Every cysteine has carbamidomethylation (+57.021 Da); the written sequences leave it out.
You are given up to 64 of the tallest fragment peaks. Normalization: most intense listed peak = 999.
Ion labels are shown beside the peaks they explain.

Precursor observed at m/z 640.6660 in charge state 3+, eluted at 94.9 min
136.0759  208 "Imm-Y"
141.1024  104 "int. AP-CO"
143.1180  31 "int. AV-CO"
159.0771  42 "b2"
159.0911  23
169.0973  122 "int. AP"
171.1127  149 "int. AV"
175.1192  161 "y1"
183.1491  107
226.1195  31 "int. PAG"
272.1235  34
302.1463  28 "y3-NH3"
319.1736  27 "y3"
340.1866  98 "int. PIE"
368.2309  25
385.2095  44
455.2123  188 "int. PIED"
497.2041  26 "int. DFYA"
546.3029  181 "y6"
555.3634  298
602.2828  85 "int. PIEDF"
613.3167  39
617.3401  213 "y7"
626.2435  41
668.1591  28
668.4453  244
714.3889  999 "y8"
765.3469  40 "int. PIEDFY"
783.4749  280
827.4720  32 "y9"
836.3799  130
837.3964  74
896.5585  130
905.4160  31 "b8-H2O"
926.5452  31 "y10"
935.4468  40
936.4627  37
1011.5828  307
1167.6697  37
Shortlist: {"SAPIEDFYAVIPAGGIGSR": 0.90}
PTMs: none | Chemical formula: C87H134N22O27 | Mass error: -1.4 ppm | Bonds covered: 8 of 18 | Precursor neutral mass: 1918.976 Da | Cleavage: one end was not made by the enzyme | Order taken from the database: S1-A2, P3-A9, G14-I16, G17-S18

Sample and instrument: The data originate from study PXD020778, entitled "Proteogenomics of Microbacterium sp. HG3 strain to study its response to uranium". Source species: Microbacterium sp. Sample conditions: strain: HG3. Protein cleavage by trypsin. For these measurements the instrument was Q Exactive HF.